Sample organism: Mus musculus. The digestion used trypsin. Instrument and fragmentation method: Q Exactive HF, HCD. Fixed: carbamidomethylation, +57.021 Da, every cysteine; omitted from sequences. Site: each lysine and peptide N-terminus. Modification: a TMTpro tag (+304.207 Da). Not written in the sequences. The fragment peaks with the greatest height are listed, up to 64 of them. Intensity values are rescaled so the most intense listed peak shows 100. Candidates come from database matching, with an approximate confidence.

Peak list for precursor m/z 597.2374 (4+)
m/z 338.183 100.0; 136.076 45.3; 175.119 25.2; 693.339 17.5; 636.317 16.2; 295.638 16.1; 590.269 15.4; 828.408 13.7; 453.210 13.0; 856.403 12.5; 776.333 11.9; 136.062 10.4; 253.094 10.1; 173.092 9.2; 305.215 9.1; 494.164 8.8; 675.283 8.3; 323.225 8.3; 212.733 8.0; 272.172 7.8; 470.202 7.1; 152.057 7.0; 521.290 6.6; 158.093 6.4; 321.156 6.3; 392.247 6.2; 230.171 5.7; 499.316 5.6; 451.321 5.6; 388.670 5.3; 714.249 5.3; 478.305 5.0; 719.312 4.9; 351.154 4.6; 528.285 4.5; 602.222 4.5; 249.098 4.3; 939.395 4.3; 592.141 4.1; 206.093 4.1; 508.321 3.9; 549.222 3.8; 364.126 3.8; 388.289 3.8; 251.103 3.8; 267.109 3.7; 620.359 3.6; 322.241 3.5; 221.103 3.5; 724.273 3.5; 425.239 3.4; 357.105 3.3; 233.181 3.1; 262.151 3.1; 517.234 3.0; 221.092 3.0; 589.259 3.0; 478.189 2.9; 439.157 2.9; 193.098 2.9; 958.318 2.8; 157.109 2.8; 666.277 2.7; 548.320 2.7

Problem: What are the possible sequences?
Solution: SEDGYHS[Phospho]DGDYGEHDYR
ID confidence: 99%

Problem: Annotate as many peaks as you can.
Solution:
y2: 338.18
imm. Y: 136.08
y1: 175.12
b4: 693.34
b3: 636.32
y4²⁺: 295.64
y4: 590.27
a5: 828.41
y3: 453.21
b5: 856.40
y6: 776.33
internal-HD: 253.09
whole tag: 305.22
b10-H3PO4²⁺: 675.28
y7²⁺: 470.20
b2: 521.29
y1-NH3: 158.09
y2-NH3: 321.16
b1: 392.25
y6²⁺: 388.67
y5: 719.31
y5-H2O²⁺: 351.15
internal-EH-H2O: 249.10
y7: 939.40
internal-EH: 267.11
b10²⁺: 724.27
internal-GY: 221.09
b8-H3PO4²⁺: 589.26
internal-GEHD: 439.16
internal-GY-CO: 193.10
y1-H2O: 157.11